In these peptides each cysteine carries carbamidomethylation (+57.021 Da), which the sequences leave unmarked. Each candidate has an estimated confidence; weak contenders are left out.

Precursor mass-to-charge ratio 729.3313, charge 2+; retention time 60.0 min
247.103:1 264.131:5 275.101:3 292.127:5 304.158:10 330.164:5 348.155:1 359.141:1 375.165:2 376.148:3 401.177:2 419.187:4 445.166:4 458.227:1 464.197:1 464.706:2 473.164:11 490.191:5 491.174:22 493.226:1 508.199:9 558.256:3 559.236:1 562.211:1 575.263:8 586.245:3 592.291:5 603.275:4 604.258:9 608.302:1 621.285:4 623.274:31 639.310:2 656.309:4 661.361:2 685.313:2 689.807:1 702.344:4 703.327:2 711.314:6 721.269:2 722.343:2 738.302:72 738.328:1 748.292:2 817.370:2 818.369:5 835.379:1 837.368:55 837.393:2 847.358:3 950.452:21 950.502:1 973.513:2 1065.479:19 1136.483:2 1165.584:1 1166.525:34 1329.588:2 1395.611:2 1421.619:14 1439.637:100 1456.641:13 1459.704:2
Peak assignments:
y2 +ER: 304.158
y3 +D: 419.187
y5 +GF: 623.274
y6 +D: 738.302
y7 +V: 837.368
y8 +L: 950.452
y9 +D: 1065.479
y10 +T: 1166.525
y11 +Y: 1329.588
b2 +QY: 292.127
b4 +TD: 508.199
b5 +L: 621.285
b7 +VD: 835.379
y3-H2O: 401.177
y6-NH3: 721.269
b2-NH3: 275.101
b3-H2O: 375.165
b3-NH3: 376.148
b4-H2O: 490.191
b4-NH3: 491.174
b5-H2O: 603.275
b5-NH3: 604.258
b6-H2O: 702.344
b6-NH3: 703.327
b7-H2O: 817.370
b10-H2O: 1136.483
a2: 264.131
internal-TDL: 330.164
internal-YTDL: 493.226
Peptide: QYTDLVDGFDER (prob. 0.99)
Calculated monoisotopic mass: 1456.6470 Da
Cleavages seen: 9 of 11
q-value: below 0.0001
Precursor neutral mass: 1456.648 Da
Order taken from the database: G8-F9, E11-R12

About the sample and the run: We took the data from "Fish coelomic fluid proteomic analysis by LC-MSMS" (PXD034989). For digestion, trypsin was used. Mass spectrometer: timsTOF Pro.